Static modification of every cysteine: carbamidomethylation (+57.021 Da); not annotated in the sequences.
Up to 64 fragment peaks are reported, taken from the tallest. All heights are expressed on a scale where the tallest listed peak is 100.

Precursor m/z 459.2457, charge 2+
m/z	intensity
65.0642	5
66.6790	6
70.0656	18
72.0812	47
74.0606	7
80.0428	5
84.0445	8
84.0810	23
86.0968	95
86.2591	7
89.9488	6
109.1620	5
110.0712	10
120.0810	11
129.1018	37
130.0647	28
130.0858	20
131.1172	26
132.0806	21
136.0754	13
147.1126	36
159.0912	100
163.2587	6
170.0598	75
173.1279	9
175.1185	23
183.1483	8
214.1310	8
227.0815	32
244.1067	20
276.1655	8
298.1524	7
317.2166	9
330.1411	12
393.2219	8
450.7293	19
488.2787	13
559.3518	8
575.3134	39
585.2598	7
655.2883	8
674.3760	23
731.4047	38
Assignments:
immonium V	72.08
immonium K-NH3	84.08
y_1-H2O	129.10
y_1-NH3	130.09
y_1	147.11
immonium W	159.09
b_2	244.11
y_3	317.22
int. SGNA	330.14
p-NH3++	450.73
y_5	488.28
y_6	575.31
b_7-NH3	655.29
y_7	674.38
y_8	731.40
First choice: WGVSGNAVK
Probability: 0.99
Not ruled out: -
Modifications: none
Precursor error: +0.2 ppm
Bonds covered: 6 of 8
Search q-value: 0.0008
Neutral mass: 916.477 Da

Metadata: The sample derives from Aspergillus brasiliensis CBS 101740. The sample: strain: CBS 101740; material: conidia; treatment: untreated control; dose: 0 J/cm2. Cleavage enzyme: trypsin. The spectra were recorded on Q Exactive HF.